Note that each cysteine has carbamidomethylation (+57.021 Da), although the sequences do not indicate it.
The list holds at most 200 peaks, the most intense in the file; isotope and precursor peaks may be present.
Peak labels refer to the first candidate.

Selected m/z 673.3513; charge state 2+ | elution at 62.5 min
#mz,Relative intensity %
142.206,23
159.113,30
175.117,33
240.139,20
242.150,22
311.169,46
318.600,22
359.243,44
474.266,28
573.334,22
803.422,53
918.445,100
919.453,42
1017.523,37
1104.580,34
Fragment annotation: 175.117 y1, 359.243 y3, 474.266 y4, 573.334 y5, 803.422 y7, 918.445 y8, 1017.523 y9, 242.150 b3, 311.169 b4-H2O, 919.453 y8 13C
Sequence: AGLSVDETVDLAR
Confidence: near certain, 99%
Chemical formula: C56H96N16O22 | Calculated mass: 1344.6885 Da | From protein: Glycine--tRNA ligase beta subunit (glyS, Q04JM8) | Residues: 375-387 | Protein's organism: Streptococcus pneumoniae | Order not fixed by the main ion series: A1-L3, E7-T8, L11-A12

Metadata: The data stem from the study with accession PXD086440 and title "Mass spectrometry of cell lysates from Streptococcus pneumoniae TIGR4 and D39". The study's record names Streptococcus pneumoniae TIGR4 and Streptococcus pneumoniae D39. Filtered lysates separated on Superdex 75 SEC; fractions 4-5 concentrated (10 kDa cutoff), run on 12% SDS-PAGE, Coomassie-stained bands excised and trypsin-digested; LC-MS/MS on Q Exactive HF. Conditions of this sample: strain: D39; genotype: wild type; material: cell lysate; extract: size-exclusion fractions 4-5, >10 kDa, SDS-PAGE band. Cleavage enzyme: trypsin. Measured on Q Exactive HF.